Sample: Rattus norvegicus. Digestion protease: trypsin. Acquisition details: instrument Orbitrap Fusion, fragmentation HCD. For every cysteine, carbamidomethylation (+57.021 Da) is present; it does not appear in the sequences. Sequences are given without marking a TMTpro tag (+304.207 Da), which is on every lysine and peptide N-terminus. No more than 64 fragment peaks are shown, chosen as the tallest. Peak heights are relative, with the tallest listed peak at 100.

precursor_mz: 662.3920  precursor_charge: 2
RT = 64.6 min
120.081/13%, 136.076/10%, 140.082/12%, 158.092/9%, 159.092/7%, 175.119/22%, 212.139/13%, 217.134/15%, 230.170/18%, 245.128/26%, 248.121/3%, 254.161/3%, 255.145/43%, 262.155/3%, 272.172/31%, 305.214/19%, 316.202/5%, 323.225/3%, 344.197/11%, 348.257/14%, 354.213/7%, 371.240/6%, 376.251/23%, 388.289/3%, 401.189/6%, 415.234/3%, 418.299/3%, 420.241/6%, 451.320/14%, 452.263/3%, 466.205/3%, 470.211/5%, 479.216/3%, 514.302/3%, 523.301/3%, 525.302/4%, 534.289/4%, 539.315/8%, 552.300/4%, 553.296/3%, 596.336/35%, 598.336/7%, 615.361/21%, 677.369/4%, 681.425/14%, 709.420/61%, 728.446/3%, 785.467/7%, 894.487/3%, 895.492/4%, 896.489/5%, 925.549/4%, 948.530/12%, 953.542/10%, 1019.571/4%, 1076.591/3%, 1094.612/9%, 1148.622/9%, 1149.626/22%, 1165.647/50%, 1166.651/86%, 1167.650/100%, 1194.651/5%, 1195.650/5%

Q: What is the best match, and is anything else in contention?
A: AYGLPFVPR (99%)

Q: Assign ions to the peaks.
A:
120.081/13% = imm. F, 136.076/10% = imm. Y, 140.082/12% = ?, 158.092/9% = y1-NH3+, 159.092/7% = ?, 175.119/22% = y1+, 212.139/13% = ?, 217.134/15% = ?, 230.170/18% = ?, 245.128/26% = ?, 248.121/3% = ?, 254.161/3% = y2-H2O+, 255.145/43% = y2-NH3+, 262.155/3% = ?, 272.172/31% = y2+, 305.214/19% = cleaved tag, 316.202/5% = ?, 323.225/3% = ?, 344.197/11% = internal PFV, 348.257/14% = a1+, 354.213/7% = y3-NH3+, 371.240/6% = y3+, 376.251/23% = b1+, 388.289/3% = ?, 401.189/6% = ?, 415.234/3% = internal GLPF, 418.299/3% = ?, 420.241/6% = ?, 451.320/14% = ?, 452.263/3% = ?, 466.205/3% = ?, 470.211/5% = ?, 479.216/3% = ?, 514.302/3% = ?, 523.301/3% = ?, 525.302/4% = ?, 534.289/4% = ?, 539.315/8% = b2+, 552.300/4% = ?, 553.296/3% = ?, 596.336/35% = b3+, 598.336/7% = y5-NH3+, 615.361/21% = y5+, 677.369/4% = ?, 681.425/14% = a4+, 709.420/61% = b4+, 728.446/3% = y6+, 785.467/7% = y7+, 894.487/3% = ?, 895.492/4% = ?, 896.489/5% = ?, 925.549/4% = a6+, 948.530/12% = y8+, 953.542/10% = b6+, 1019.571/4% = ?, 1076.591/3% = ?, 1094.612/9% = ?, 1148.622/9% = ?, 1149.626/22% = ?, 1165.647/50% = ?, 1166.651/86% = ?, 1167.650/100% = ?, 1194.651/5% = ?, 1195.650/5% = ?